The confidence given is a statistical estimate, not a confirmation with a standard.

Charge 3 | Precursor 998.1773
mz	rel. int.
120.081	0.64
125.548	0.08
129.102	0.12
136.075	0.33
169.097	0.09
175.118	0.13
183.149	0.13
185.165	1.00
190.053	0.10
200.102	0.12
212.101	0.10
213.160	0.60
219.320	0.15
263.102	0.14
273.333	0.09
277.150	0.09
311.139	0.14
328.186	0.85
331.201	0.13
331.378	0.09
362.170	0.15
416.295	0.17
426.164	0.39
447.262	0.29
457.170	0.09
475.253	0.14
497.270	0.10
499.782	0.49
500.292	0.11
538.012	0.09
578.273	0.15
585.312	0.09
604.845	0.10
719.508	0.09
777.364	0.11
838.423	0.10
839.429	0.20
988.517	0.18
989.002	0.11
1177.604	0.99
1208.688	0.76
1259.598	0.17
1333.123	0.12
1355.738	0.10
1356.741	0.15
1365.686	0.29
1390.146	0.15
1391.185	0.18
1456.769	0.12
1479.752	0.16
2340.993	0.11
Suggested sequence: IVDFYPEDNNSLQTFPIPAAEVDRLK at M+1
Reliability: fairly confident
Mods: none
Theoretical neutral mass: 2990.5026 Da
Share of listed intensity explained: 64%
Bonds covered: 8 of 25
Source protein: Nuclear receptor 2C2-associated protein (NR2C2AP, Q86WQ0)
Residues: 89-114
Organism: Homo sapiens
Precursor neutral mass: 2991.510 Da (M+1 peak)
Peaks accounted for: y3 at 416.295 | y9 2+ at 499.782 | y11 at 1208.688 | y11 2+ at 604.845 | y12 at 1355.738 | y21 2+ at 1177.604 | b2 at 213.160 | b3 at 328.186 | b4 at 475.253 | y1-H2O at 129.102 | a2 at 185.165 | internal-PA at 169.097 | internal-DF at 263.102 | internal-FY at 311.139 | internal-VDF at 362.170 | internal-DFY at 426.164 | Imm-F at 120.081 | Imm-Y at 136.075 | y12 isotope at 1356.741

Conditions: The analysed material came from Homo sapiens. Experimental condition: strain: primary erythroid progenitor (CFU-E) cells; material: whole cell lysate; clinical group: healthy donor; treatment: unstimulated, growth factor deprived; method: label-free LC-MS/MS, Q Exactive. Digest: trypsin. For these spectra the fragmentation method was HCD.